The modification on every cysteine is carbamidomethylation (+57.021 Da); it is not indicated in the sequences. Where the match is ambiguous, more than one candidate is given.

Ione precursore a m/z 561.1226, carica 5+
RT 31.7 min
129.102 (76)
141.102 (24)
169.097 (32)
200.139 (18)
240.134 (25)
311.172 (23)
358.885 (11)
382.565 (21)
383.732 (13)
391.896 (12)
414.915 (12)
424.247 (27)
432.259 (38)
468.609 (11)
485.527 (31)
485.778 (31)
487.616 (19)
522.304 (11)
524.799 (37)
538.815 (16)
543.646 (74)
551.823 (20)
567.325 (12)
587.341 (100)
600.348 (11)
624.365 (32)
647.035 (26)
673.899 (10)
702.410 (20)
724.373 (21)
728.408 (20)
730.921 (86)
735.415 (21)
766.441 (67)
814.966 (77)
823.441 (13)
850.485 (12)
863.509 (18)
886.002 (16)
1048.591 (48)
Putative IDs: {"PPQAKAAAKPAAAPAGGVAKPKVGKSRNY": 0.99}
PTMs: none | Elemental formula: C125H209N39O34 | Error: -2.1 ppm | Matched intensity: 81% | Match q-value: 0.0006 | Protein: Large ribosomal subunit protein eL6 (LOC113503104, A0A7E5WJ27) | Order not fixed by the main ion series: P1-K5, P10-A11, A19-K20, P21-K22, G24-Y29
Fragment ions: PA-CO internal 141.102 | PA internal 169.097 | AK internal 200.139 | PAA internal 240.134 | PAAA internal 311.172 | b13+++ 391.896 | b14+++ 424.247 | b9++ 432.259 | y13+++ 468.609 | y14+++ 487.616 | b5 522.304 | y9++ 524.799 | y16+++ 543.646 | b12++ 551.823 | y17+++ 567.325 | b13++ 587.341 | y11++ 624.365 | y20+++ 647.035 | y12++ 673.899 | y13++ 702.410 | y6 724.373 | b17++ 728.408 | y14++ 730.921 | b8 735.415 | y15++ 766.441 | y16++ 814.966 | y7 823.441 | y17++ 850.485 | b9 863.509 | y18++ 886.002 | y9 1048.591

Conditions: The sample originates from Trichoplusia ni. Sample details: strain: High Five cells; material: purified recombinant human UBR4/KCMF1/CALM1 complex with copurified insect proteins; extract: HisTrap affinity and size-exclusion purification. Digestion enzyme: Asp-N. The mass spectrometer used was Orbitrap Exploris 480, with HCD as the fragmentation method.